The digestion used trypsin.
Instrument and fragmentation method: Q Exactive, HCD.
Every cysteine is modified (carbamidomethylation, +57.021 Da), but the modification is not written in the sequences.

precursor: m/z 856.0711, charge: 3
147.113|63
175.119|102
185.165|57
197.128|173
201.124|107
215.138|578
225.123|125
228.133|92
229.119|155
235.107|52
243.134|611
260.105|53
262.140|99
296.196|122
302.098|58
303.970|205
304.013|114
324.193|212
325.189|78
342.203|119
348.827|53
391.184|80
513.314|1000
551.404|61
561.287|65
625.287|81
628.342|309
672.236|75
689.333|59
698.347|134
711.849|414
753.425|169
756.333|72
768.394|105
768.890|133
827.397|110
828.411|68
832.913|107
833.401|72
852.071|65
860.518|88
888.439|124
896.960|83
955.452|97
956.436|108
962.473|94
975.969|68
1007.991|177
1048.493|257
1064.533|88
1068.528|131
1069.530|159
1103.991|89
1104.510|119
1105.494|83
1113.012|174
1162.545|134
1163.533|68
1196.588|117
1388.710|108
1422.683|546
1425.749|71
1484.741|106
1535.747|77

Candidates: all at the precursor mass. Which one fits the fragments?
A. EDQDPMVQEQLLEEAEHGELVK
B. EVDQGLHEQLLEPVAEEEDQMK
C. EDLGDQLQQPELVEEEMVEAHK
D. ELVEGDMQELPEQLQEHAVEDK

It is D, ELVEGDMQELPEQLQEHAVEDK. For the b and y ions, the match counts are 1 for A, 2 for B, 1 for C and 20 for D.

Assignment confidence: confident
Identified fragments: y1 = 147.113, y2 = 262.140, y3 = 391.184, y5 = 561.287, y6 = 698.347, y7 = 827.397, y8 = 955.452, y9 = 1068.528, y10 = 1196.588, y12 = 1422.683, y12^2 = 711.849, y13 = 1535.747, y13^2 = 768.394, y14^2 = 832.913, y16^2 = 962.473, y18^2 = 1048.493, y19^2 = 1113.012, y20^2 = 1162.545, b2 = 243.134, b3 = 342.203, y15-17^2 = 888.439, y19-18^2 = 1103.991, y19-17^2 = 1104.510, b2-18 = 225.123, b3-18 = 324.193, b6-18 = 625.287, b7-18 = 756.333, a2 = 215.138, internal VE-28 = 201.124, internal VE = 229.119, internal MQ = 260.105, internal EGD = 302.098, y13^2 iso1 = 768.890, y9 iso1 = 1069.530